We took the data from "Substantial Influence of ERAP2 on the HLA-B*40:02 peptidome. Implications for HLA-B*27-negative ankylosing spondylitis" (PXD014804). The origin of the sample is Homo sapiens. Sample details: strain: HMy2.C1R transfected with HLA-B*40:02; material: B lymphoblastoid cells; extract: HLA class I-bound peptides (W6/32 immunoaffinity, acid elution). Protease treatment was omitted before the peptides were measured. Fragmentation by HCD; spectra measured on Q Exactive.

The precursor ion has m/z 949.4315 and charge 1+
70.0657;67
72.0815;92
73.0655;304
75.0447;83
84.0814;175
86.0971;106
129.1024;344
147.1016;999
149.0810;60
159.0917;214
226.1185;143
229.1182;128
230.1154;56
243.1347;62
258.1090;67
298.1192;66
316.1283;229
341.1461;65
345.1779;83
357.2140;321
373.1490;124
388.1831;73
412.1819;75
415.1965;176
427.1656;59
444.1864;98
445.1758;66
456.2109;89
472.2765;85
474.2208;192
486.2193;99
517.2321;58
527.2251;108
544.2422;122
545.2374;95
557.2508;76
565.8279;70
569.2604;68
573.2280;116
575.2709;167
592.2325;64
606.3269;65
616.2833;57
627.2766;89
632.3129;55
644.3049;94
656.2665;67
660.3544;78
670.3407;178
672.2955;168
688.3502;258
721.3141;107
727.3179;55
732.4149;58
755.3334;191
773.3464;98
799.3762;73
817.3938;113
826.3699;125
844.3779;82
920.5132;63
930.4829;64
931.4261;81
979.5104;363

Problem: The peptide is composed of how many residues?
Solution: It has 9 residues.

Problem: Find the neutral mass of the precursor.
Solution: 948.424 Da. Working: subtract the proton mass 1.00728 from the m/z, then multiply by 1.

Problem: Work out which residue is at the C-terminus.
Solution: Serine, written S.

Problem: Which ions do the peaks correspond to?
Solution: 721.3141 y7, 229.1182 b2, 415.1965 b3, 544.2422 b4, 672.2955 b6, 773.3464 b7, 844.3779 b8, 388.1831 y5-H2O, 755.3334 b7-H2O, 826.3699 b8-H2O, 644.3049 a6, 230.1154 GAT internal, 258.1090 EGA internal, 373.1490 WEG internal, 444.1864 WEGA internal, 72.0815 immonium V, 159.0917 immonium W

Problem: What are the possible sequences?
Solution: VEWEGATAS 90%

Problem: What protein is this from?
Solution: Metal-response element-binding transcription factor 2 (MTF2, Q9Y483), residues 585 to 593.

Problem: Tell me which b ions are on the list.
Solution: b2, b3, b4, b6, b7 and b8.

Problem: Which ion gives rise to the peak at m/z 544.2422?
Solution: m/z 544.2422 is b4: the first 4 residues (VEWE), charge 1+.